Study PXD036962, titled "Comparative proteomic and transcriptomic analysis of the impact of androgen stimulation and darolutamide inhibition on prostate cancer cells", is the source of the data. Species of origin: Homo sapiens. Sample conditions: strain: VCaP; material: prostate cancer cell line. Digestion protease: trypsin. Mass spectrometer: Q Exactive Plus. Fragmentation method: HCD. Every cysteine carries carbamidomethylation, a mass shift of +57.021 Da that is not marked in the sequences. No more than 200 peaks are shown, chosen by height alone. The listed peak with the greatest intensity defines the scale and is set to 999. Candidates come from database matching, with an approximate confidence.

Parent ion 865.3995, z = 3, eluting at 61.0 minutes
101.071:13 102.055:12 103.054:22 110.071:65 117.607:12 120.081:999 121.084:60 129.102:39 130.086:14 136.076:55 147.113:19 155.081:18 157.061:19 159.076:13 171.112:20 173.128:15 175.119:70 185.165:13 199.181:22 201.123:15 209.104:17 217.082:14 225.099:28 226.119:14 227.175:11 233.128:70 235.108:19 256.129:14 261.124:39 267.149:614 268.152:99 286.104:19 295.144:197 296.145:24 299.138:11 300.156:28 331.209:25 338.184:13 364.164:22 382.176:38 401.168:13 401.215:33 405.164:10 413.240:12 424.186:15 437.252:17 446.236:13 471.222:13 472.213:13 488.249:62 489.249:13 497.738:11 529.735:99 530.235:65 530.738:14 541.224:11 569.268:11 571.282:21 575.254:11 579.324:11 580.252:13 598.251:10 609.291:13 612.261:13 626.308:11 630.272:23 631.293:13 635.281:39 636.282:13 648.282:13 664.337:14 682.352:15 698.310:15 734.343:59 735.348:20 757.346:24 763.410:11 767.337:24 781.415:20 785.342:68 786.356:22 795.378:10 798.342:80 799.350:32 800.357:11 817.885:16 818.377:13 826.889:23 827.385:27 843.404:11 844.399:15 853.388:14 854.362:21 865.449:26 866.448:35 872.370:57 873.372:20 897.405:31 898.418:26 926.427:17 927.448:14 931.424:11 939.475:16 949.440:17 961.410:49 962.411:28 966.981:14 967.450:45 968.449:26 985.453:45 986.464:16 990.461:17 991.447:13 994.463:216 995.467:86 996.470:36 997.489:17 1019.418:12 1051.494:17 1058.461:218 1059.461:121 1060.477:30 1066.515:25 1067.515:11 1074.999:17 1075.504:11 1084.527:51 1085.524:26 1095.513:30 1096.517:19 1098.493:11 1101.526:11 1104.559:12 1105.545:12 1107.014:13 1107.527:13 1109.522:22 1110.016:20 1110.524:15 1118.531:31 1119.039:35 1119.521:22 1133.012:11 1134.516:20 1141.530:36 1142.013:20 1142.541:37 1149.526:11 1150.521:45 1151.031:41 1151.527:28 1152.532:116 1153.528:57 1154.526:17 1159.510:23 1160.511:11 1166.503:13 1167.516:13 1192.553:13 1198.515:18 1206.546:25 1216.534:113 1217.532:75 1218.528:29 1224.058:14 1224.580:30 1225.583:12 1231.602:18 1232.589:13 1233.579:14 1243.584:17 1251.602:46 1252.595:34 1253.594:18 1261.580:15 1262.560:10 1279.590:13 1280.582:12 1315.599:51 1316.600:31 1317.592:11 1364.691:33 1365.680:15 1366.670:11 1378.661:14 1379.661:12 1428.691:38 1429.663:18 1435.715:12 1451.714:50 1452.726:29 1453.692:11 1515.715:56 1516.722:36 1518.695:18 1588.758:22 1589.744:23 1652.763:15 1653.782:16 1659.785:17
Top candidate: FFSSETTAAHSLVGTPYYM[+15.9949]SPER (99%)
Modifications: oxidation on M19; Molecular formula: C116H168N28O38S; Monoisotopic mass: 2593.1795 Da; Mass error: -1.1 ppm; Explained intensity: 74%; From protein: Serine/threonine-protein kinase Nek6 (NEK6, Q9HC98); Neutral mass: 2593.177 Da
Interpreted peaks:
y1 175.119
y3 401.215
y4 488.249
y5 635.281
y6 798.342
y7 961.410
y8 1058.461
y8^2+ 529.735
y9 1159.510
y9^2+ 580.252
y10 1216.534
y11 1315.599
y12 1428.691
y13 1515.715
y14 1652.763
y14^2+ 826.889
y20^2+ 1107.014
y21^2+ 1150.521
y22^2+ 1224.058
b2 295.144
b3 382.176
b5 598.251
b11 1166.503
b12 1279.590
b13 1378.661
y4-NH3 471.222
y5-CH4SO 571.282
y6-CH4SO 734.343
y7-CH4SO 897.405
y8-CH4SO 994.463
y8-CH4SO^2+ 497.738
y9-CH4SO 1095.513
y10-CH4SO 1152.532
y10-H2O 1198.515
y12-CH4SO 1364.691
y13-CH4SO 1451.714
y14-H2O^2+ 817.885
y18-NH3^2+ 990.461
y20-NH3^2+ 1098.493
y21-CH4SO^2+ 1118.531
y21-H2O^2+ 1141.530
y21-NH3^2+ 1142.013
b3-H2O 364.164
b12-H2O 1261.580
b12-H2O^2+ 631.293
a2 267.149
a12 1251.602
int(GT) 159.076
int(SL-CO) 173.128
int(SL) 201.123
int(AH) 209.104
int(SE) 217.082
int(HS) 225.099
int(PY-CO) 233.128
int(FS) 235.108
int(GTP) 256.129
int(PY) 261.124
int(HSL) 338.184
int(SSET) 405.164
int(PYY) 424.186
int(HSLV) 437.252
imm E 102.055
imm H 110.071
imm F 120.081
imm Y 136.076
imm F isotope 121.084
a2 isotope 268.152
b2 isotope 296.145
y4 isotope 489.249
y8^2+ isotope 530.235
y8^2+ 2nd isotope 530.738
y5 isotope 636.282
y6-CH4SO isotope 735.348
y6 isotope 799.350
y6 2nd isotope 800.357
y14^2+ isotope 827.385
y7 isotope 962.411
y8-CH4SO isotope 995.467
y8-CH4SO 2nd isotope 996.470
y8 isotope 1059.461
y9-CH4SO isotope 1096.517
y21-CH4SO^2+ isotope 1119.039
y21^2+ isotope 1151.031
y21^2+ 2nd isotope 1151.527
y10-CH4SO isotope 1153.528
y10-CH4SO 2nd isotope 1154.526
y9 isotope 1160.511
b11 isotope 1167.516
y10 isotope 1217.532
y10 2nd isotope 1218.528
a12 isotope 1252.595
a12 2nd isotope 1253.594
y11 isotope 1316.600
y11 2nd isotope 1317.592
b13 isotope 1379.661
y13-CH4SO isotope 1452.726
y13 isotope 1516.722